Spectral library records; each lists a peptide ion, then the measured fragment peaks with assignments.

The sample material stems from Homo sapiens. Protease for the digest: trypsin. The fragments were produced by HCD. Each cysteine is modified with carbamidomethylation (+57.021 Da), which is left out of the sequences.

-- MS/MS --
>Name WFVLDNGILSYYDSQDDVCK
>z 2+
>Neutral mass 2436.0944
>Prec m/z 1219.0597
1492.63|253 y12;
1379.54|217 y11;
1292.51|140 y10;
1260.39|53;
1129.45|182 y9;
1073.43|37;
966.38|225 y8;
888.50|74;
887.49|64;
851.36|324 y7;
815.38|72;
764.33|35 y6;
758.36|51 b6-NH3;
724.23|36;
636.27|188 y5;
630.31|36;
615.06|35;
567.31|41;
561.18|33;
548.32|120;
521.24|233 y4;
496.24|42;
468.25|53;
446.15|57 int. DSQD;
445.51|34;
433.22|344 b3;
412.32|34;
406.21|154 y3;
400.18|59 int. LDNG;
388.20|58 y3-H2O;
383.15|46;
373.19|34;
334.16|999 b2;
328.19|36 int. VLD;
317.13|63;
307.14|403 y2;
306.16|828 a2;
290.11|33 y2-NH3;
289.13|443 y2-H2O;
285.16|70 int. NGI;
280.75|31;
261.14|131;
247.14|119 int. FV;
234.13|226;
233.13|38;
221.93|190;
219.15|57 int. FV-CO;
213.16|38 int. VL;
197.13|42;
185.16|48 int. VL-CO;
184.11|47;
172.31|31;
170.06|56;
169.10|31;
159.09|312 immonium W;
159.08|32;
147.11|37 y1;
136.08|188 immonium Y;
130.07|64;
129.10|140 y1-H2O;
120.08|144 immonium F;
115.41|31;
110.07|34;
104.66|32
P(correct): 0.99